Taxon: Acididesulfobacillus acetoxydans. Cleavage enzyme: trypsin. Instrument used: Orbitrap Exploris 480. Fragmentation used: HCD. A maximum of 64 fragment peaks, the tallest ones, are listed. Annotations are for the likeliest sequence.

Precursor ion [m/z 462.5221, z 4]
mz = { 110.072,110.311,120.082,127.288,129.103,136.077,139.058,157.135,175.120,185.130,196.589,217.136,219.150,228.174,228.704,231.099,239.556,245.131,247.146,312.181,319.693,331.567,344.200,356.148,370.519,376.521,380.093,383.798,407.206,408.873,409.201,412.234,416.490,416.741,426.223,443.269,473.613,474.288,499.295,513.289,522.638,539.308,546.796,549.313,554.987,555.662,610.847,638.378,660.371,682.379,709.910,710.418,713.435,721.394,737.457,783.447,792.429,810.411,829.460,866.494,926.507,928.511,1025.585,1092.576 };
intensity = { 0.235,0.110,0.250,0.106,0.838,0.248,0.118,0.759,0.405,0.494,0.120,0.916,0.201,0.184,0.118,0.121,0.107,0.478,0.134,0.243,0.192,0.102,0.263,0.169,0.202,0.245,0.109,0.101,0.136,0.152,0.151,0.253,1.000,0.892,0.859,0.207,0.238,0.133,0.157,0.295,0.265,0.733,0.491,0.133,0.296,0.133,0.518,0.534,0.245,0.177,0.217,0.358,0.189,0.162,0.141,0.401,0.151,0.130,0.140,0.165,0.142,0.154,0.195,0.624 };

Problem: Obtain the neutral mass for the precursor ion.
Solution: 1846.059 Da, where the mass equals 4 times (m/z − 1.00728).

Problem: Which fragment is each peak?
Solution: 175.120: y1, 312.181: y2, 426.223: y3, 539.308: y4, 638.378: y5, 319.693: y5++, 737.457: y6, 866.494: y7, 1092.576: y9, 546.796: y9++, 610.847: y10++, 660.371: y11++, 709.910: y12++, 473.613: y12+++, 783.447: y13++, 522.638: y13+++, 554.987: y14+++, 416.490: y14++++, 185.130: b2, 409.201: y3-NH3, 157.135: a2, 217.136: internal PF-CO, 219.150: internal FV-CO, 228.174: internal VK, 245.131: internal PF, 247.146: internal FV, 344.200: internal PFV, 356.148: internal PEE, 443.269: internal PFVV, 110.072: Imm-H, 120.082: Imm-F, 416.741: y14++++ 13C, 710.418: y12++ 13C

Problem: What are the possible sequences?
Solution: LAPFVVKPEEVVINHR (high)